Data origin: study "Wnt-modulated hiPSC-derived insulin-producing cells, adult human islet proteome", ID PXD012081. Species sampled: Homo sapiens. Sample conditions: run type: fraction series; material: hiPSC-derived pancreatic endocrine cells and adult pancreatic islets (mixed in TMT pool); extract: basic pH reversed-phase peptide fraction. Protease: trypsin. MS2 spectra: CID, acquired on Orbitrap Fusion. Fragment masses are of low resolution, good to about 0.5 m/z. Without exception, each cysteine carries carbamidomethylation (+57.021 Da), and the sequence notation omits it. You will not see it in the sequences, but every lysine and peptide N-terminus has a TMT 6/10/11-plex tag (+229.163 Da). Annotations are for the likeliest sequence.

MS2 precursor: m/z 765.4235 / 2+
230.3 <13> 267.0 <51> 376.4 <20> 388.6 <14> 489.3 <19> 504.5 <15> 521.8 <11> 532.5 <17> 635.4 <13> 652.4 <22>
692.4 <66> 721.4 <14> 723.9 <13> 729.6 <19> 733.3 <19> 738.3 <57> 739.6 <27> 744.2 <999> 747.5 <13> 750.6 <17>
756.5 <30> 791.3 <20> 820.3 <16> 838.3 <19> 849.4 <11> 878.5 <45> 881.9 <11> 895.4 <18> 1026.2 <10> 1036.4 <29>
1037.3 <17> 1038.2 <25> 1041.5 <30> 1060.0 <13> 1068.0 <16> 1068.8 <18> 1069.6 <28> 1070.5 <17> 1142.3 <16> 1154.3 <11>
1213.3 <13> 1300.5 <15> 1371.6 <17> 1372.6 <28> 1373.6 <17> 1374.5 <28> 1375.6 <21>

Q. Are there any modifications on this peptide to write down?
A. The answer is no.

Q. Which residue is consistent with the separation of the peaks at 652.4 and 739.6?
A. The spacing of 87.2 matches serine (S), whose residue mass is 87.0.

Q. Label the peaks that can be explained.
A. 376.4: y_1, 652.4: b_4, 692.4: y_4, 739.6: b_5, 756.5: parent-H2O++, 878.5: y_6, 895.4: b_7, 1041.5: y_7

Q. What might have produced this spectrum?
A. SATYSVGMQK
Posterior probability: 0.99

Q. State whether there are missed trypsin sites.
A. No missed sites.

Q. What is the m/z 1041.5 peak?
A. At m/z 1041.5 the ion is y_7, which denotes the last 7 residues (YSVGMQK), charge 1+.

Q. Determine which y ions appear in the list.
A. y1, y4, y6 and y7.